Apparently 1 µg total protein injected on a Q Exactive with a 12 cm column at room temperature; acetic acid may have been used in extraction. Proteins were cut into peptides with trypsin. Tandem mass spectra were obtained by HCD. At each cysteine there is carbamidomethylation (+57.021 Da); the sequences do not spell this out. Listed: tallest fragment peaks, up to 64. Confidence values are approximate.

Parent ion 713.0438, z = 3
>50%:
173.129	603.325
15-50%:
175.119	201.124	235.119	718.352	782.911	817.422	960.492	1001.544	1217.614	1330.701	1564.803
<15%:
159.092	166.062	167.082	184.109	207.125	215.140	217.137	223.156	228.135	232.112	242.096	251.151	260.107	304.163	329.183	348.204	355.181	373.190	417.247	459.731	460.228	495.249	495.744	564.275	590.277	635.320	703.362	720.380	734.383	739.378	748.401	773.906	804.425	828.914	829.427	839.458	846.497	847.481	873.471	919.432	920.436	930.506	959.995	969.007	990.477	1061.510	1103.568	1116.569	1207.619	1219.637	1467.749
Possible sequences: {"TVQMIPHLTDAIVDWIER": "firm, 99%"}
Modifications: none | Mass error: +2.7 ppm | Cleavages seen: 16 of 17 | Precursor neutral mass: 2136.110 Da
Labelled peaks:
173.13	a2+
603.33	y4+
235.12	PH internal
1217.61	y10+
782.91	y13++
817.42	y6+
718.35	y5+
1564.80	y13+
1330.70	y11+
201.12	b2+
1001.54	y8+
960.49	y16-NH3++
175.12	y1+
1116.57	y9+
260.11	QM internal
329.18	b3+
734.38	y12++
930.51	y7+
207.13	PH-CO internal
348.20	IPH internal
564.28	PHLTD internal
635.32	PHLTDA internal
960.00	y16-H2O++
232.11	QM-CO internal
373.19	QMI internal
1467.75	y12+
773.91	y13-H2O++
251.15	HL internal
417.25	y3+
304.16	y2+
159.09	imm W
215.14	LT internal
1207.62	b11+
969.01	y16++
228.14	VQ internal
223.16	HL-CO internal
839.46	y14++